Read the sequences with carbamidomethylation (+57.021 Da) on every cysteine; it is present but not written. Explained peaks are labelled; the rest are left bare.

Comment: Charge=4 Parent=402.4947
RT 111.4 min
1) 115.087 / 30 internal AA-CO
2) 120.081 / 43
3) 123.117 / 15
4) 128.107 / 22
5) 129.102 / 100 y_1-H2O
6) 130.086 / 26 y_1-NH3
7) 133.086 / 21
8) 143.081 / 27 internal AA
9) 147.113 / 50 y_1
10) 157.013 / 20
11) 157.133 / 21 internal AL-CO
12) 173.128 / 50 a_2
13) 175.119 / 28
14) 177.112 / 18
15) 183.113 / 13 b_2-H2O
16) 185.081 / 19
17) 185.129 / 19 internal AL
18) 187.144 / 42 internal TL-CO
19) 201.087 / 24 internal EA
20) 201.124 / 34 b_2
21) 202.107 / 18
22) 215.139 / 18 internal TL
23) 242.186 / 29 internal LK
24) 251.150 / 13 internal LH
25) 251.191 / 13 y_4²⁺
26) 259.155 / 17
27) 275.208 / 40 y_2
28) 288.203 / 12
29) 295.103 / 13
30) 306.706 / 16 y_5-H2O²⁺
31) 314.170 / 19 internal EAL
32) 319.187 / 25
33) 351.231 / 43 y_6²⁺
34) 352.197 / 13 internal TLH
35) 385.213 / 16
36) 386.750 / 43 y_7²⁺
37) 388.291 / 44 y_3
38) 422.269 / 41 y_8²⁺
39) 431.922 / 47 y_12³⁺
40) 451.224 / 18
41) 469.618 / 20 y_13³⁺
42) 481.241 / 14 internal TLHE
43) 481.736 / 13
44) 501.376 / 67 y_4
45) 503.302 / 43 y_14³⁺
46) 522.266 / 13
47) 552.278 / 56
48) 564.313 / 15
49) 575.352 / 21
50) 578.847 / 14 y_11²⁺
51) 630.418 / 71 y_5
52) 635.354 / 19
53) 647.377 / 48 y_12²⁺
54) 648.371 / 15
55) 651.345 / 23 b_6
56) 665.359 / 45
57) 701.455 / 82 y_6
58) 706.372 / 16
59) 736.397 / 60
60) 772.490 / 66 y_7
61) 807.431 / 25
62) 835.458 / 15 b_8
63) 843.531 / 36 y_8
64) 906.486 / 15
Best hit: VTLHEALAAAELLKK
Probability: 99%
Modifications: none; Precursor mass error: +2.7 ppm; Explained intensity: 68%; Bond coverage: 13 of 14; Order taken from the database: E5-A6

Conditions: Organism: Homo sapiens. The sample: material: glioblastoma cell line cells. Fragment ions were generated by HCD.